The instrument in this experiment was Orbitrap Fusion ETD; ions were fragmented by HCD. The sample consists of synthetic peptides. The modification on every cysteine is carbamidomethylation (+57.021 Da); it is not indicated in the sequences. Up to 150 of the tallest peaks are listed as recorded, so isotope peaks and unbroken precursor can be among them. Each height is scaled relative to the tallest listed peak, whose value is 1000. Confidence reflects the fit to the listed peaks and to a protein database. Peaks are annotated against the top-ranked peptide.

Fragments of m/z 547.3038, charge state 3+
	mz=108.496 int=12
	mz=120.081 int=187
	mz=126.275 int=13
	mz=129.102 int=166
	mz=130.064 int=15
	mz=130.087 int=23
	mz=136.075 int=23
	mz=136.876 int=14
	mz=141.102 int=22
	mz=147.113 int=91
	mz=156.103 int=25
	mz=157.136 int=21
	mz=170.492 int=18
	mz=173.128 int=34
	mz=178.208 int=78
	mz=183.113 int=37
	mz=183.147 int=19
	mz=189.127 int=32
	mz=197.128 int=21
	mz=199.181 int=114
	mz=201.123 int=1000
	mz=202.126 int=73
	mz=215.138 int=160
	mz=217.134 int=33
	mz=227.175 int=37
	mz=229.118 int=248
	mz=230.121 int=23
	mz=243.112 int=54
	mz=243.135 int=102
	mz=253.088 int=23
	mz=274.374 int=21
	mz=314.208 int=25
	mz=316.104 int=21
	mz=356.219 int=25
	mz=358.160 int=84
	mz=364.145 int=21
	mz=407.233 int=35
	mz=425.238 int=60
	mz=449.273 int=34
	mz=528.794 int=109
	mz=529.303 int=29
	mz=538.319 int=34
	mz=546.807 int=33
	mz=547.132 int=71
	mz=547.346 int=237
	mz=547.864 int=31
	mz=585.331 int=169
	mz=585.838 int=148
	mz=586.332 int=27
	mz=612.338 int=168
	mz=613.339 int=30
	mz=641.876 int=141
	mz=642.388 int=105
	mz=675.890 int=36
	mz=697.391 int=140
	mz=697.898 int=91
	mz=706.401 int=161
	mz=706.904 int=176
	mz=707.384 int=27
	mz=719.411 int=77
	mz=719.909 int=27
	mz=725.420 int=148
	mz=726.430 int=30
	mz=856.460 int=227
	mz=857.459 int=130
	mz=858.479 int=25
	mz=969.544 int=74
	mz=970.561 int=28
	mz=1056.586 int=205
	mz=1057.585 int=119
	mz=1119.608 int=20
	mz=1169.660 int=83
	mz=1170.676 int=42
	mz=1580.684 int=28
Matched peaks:
* 201.123 = a2
* 229.118 = b2
* 856.460 = y7
* 1056.586 = y9
* 706.904 = y12++ isotope
* 585.331 = y10++
* 612.338 = y5
* 129.102 = y1-H2O
* 706.401 = y12++
* 215.138 = internal-LE-CO
* 585.838 = y10++ isotope
* 725.420 = y6
* 641.876 = y11++
* 697.391 = y12-H2O++
* 857.459 = y7 isotope
* 1057.585 = y9 isotope
* 199.181 = internal-IL-CO
* 528.794 = y9++
* 642.388 = y11++ isotope
* 243.135 = internal-LE
* 147.113 = y1
* 697.898 = y12-H2O++ isotope
* 358.160 = b3
* 1169.660 = y10
* 969.544 = y8
* 202.126 = a2 isotope
* 1170.676 = y10 isotope
* 227.175 = internal-IL
* 449.273 = y4
* 726.430 = y6 isotope
* 613.339 = y5 isotope
* 529.303 = y9++ isotope
* 970.561 = y8 isotope
* 586.332 = y10++ 2nd isotope
* 314.208 = internal-ILS
* 356.219 = internal-LEI
* 230.121 = b2 isotope
* 136.075 = immonium Y
* 130.087 = y1-NH3
Likeliest peptide: DLEILSIMLYSSKK, very strong, 99%
Modified residues: none | Error: -0.4 ppm | Matched intensity: 77% | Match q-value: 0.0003 | Order not fixed by the main ion series: D1-L2, S11-K13